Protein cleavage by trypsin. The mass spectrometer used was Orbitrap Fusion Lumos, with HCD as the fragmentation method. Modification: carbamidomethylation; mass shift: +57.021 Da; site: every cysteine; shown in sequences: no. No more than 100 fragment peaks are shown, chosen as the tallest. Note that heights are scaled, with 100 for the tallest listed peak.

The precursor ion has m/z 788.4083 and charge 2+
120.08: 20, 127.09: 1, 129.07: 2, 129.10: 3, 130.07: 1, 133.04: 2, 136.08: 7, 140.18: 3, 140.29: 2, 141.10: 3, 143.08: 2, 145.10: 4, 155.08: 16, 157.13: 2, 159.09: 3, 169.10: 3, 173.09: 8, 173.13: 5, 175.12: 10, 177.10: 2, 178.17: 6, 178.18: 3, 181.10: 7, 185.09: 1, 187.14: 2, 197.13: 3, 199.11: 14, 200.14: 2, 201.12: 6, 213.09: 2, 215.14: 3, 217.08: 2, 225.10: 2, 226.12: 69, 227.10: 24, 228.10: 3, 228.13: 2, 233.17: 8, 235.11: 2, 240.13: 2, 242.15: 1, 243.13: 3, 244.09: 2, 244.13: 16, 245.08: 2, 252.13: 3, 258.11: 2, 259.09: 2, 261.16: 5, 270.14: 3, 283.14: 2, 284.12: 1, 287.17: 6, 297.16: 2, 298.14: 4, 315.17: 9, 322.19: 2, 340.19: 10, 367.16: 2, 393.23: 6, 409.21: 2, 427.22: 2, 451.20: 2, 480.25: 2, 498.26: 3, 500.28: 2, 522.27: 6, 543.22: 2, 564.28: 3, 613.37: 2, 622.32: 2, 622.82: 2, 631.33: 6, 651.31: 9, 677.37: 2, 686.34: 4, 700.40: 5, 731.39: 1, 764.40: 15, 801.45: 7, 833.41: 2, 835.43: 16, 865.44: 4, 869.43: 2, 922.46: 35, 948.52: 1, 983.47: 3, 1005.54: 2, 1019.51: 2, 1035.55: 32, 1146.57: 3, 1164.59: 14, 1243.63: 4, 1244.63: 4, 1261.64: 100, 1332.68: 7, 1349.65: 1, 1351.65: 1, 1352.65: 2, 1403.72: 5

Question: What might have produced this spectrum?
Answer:
1) ATAAPELSALEEAFR, high

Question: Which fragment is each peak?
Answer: 120.08 = immonium F, 141.10 = internal AP-CO, 143.08 = internal AA, 145.10 = a2, 155.08 = b2-H2O, 169.10 = internal AP, 173.09 = b2, 173.13 = internal LS-CO, 175.12 = y1, 199.11 = internal PE-CO, 201.12 = internal LS, 215.14 = internal EL-CO, 226.12 = b3-H2O, 227.10 = internal PE, 240.13 = internal AAP, 243.13 = internal EL, 244.13 = b3, 259.09 = internal EE, 287.17 = a4, 297.16 = b4-H2O, 298.14 = internal APE, 315.17 = b4, 322.19 = y2, 340.19 = internal PEL, 393.23 = y3, 427.22 = internal PELS, 498.26 = internal PELSA, 522.27 = y4, 622.32 = y11-H2O++, 622.82 = y11-H2O++ M+1, 631.33 = y11++, 651.31 = y5, 764.40 = y6, 835.43 = y7, 922.46 = y8, 1035.55 = y9, 1146.57 = y10-H2O, 1164.59 = y10, 1243.63 = y11-H2O, 1244.63 = y11-NH3, 1261.64 = y11, 1332.68 = y12, 1403.72 = y13

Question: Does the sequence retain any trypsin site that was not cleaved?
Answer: There are none.